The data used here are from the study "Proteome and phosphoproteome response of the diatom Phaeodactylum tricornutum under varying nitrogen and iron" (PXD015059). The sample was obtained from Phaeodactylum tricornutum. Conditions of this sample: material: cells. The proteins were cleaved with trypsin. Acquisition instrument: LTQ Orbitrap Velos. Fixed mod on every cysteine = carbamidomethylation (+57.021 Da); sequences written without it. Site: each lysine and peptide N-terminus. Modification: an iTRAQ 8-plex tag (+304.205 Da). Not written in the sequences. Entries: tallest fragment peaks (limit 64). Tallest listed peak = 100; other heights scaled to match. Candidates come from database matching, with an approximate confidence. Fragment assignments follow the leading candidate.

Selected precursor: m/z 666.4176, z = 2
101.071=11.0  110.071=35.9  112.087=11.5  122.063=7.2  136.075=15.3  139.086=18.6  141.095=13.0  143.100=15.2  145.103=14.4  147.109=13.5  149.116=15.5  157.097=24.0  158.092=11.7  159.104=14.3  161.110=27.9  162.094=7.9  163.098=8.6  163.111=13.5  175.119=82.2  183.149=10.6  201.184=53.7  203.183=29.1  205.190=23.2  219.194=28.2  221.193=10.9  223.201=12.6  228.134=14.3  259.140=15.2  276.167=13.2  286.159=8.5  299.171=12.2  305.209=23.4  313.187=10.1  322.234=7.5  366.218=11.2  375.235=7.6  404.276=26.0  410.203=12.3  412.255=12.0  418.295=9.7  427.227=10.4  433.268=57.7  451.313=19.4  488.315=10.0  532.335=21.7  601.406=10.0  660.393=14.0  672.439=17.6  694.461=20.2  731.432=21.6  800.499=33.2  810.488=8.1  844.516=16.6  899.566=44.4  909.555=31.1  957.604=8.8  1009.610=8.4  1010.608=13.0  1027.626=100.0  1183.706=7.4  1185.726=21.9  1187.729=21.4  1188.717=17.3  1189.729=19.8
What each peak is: 175.119 (y1 +R), 276.167 (y2 +T), 375.235 (y3 +V), 488.315 (y4 +L), 601.406 (y5 +L), 672.439 (y6 +A), 800.499 (y7 +Q), 899.566 (y8 +V), 433.268 (b1 +Q), 532.335 (b2 +V), 660.393 (b3 +Q), 731.432 (b4 +A), 844.516 (b5 +L), 957.604 (b6 +L), 158.092 (y1-NH3), 259.140 (y2-NH3), 299.171 (internal-VQA), 313.187 (internal-QAL), 412.255 (internal-VQAL), 101.071 (imm. Q), 112.087 (imm. R-NH3)
Top candidate: QVQALLVTR [very high, 99%]
PTMs: only the fixed ones
Elemental formula: C52[13C]7H106N17[15N]O16
Theoretical neutral mass: 1330.8239 Da
Mass error: -2.5 ppm
Share of listed intensity explained: 35%
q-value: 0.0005
Taxon: Phaeodactylum tricornutum
Observed mass: 1330.821 Da
Residues whose order the peaks leave open: none